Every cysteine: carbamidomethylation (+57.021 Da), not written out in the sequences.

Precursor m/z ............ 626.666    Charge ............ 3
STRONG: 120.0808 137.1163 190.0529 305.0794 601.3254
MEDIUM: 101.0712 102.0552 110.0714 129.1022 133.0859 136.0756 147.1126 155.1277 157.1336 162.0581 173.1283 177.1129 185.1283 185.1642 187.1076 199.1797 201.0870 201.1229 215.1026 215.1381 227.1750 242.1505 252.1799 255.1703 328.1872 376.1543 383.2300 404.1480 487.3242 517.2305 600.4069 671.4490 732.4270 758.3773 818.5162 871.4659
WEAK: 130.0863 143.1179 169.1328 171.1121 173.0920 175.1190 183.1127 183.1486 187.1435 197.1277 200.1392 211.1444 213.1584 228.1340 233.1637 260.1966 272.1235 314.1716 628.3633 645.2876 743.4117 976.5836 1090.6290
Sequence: [+42.0106]-M[+15.9949]DVLAEANGTFALNLLK, near certain, 99%
Elemental formula: C83H136N20O27S; Share of listed intensity explained: 45%; Bonds covered: 13 of 16; From protein: Serpin B6 (SERPINB6, P35237); Position in protein: 1-17; Taxon: Homo sapiens; Measured neutral mass: 1876.976 Da; Order taken from the database: A5-A7, G9-T10
What each peak is: 147.1126 is y1; 260.1966 is y2; 187.1435 is y3²⁺; 487.3242 is y4; 600.4069 is y5; 671.4490 is y6; 818.5162 is y7; 976.5836 is y9; 1090.6290 is y10; 190.0529 is b1; 305.0794 is b2; 404.1480 is b3; 517.2305 is b4; 129.1022 is y1-H2O; 130.0863 is y1-NH3; 162.0581 is a1; 376.1543 is a3; 272.1235 is int AEA; 314.1716 is int LAE; 328.1872 is int DVL; 102.0552 is Imm-E; 120.0808 is Imm-F

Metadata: The sample was prepared from Homo sapiens. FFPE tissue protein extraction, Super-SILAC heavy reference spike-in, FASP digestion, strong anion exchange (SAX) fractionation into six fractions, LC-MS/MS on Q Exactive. Sample details: material: prostate tissue (FFPE radical prostatectomy); extract: whole cell protein extract, SAX fractionated; method: Super-SILAC spike-in reference, Q Exactive. The peptides result from digestion with trypsin. Fragmentation by HCD.